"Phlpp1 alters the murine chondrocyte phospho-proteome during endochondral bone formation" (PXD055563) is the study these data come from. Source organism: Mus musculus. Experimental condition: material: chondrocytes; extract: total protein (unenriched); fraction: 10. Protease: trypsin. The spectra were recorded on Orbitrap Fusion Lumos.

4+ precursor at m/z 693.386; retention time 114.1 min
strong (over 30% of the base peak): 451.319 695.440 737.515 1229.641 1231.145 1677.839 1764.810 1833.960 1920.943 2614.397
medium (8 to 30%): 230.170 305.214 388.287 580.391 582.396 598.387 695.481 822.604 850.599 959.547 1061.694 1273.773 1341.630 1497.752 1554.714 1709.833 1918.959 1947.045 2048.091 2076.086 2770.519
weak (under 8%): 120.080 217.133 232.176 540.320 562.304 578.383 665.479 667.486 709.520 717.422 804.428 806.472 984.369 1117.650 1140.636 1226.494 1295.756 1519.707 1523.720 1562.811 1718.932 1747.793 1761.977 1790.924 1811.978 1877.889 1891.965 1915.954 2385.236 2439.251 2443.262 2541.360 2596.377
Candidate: [+304.2071]-K[+304.2071]IPNPDFFEDLEPFK[+304.2071] and a sodium ion in place of a proton (+21.982 Da), position not fixed by the fragments
Estimated confidence: high, 90%
Precursor neutral mass: 2769.515 Da
Fragment matches: 451.319 [y1], 598.387 [y2], 695.440 [y3], 1497.752 [y9], 1709.833 [y11], 1920.943 [y13], 737.515 [b1], 850.599 [b2], 1061.694 [b4], 1273.773 [b6], 1833.960 [b10], 1947.045 [b11], 2076.086 [b12], 806.472 [y4-H2O], 709.520 [a1], 822.604 [a2], 2048.091 [a12], 2770.519 [parent], 120.080 [immonium F], 305.214 [whole tag]